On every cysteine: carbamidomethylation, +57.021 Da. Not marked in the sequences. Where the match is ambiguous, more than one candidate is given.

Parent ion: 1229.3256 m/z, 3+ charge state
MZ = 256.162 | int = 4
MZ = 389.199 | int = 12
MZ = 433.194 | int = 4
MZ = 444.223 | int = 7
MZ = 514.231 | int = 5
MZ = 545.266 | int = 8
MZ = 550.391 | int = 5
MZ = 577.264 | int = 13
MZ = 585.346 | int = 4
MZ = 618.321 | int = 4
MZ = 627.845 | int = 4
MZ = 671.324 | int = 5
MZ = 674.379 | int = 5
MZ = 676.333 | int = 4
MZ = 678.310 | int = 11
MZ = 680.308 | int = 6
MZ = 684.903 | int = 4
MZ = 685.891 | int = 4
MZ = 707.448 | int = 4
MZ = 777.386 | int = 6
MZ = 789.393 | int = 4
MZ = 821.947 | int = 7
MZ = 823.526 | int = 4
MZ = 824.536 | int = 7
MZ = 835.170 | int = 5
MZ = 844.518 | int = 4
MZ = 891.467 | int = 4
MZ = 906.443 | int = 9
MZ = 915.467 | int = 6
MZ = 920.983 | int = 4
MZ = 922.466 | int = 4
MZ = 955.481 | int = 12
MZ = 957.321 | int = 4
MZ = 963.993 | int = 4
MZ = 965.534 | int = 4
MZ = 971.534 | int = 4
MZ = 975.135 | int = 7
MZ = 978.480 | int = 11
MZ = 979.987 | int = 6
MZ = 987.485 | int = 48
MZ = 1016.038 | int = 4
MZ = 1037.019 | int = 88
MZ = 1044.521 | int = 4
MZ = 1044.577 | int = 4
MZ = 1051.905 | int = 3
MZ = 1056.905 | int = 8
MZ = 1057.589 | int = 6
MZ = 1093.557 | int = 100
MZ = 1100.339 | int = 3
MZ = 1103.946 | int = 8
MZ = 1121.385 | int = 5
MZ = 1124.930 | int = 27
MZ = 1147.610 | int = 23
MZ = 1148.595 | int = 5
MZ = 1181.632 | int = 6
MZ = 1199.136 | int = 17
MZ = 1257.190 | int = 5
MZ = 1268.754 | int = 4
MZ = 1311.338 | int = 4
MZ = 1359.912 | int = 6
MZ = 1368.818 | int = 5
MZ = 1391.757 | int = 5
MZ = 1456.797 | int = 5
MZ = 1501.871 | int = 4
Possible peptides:
#1 YFSFPGELLMRMLQM[+15.9949]LVLPLIISSLVTGMAALD	35%
#2 YFSFPGELLM[+15.9949]RMLQMLVLPLIISSLVTGMAALD	25%
#3 YFSFPGELLMRM[+15.9949]LQMLVLPLIISSLVTGMAALD	25%
#4 anything else	15%
These differ only in where the modification sits.
Protein match: Excitatory amino acid transporter 1 (Slc1a3, P24942) | Protein positions: 80-112 | Species: Rattus norvegicus
Peaks accounted for, taking the likeliest candidate: 389.199 -> y4+, 577.264 -> y6+, 678.310 -> y7+, 777.386 -> y8+, 671.324 -> b11++, 987.485 -> b16++, 1037.019 -> b17++, 1093.557 -> b18++, 978.480 -> b16-H2O++

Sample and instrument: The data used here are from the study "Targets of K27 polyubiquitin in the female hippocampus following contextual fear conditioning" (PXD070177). The sample was sourced from Rattus norvegicus. The sample: strain: Sprague-Dawley; material: dorsal hippocampus CA1; extract: K27 polyubiquitin immunoprecipitation; sex: female. Digested with trypsin. Source instrument: Bruker Daltonics timsTOF series.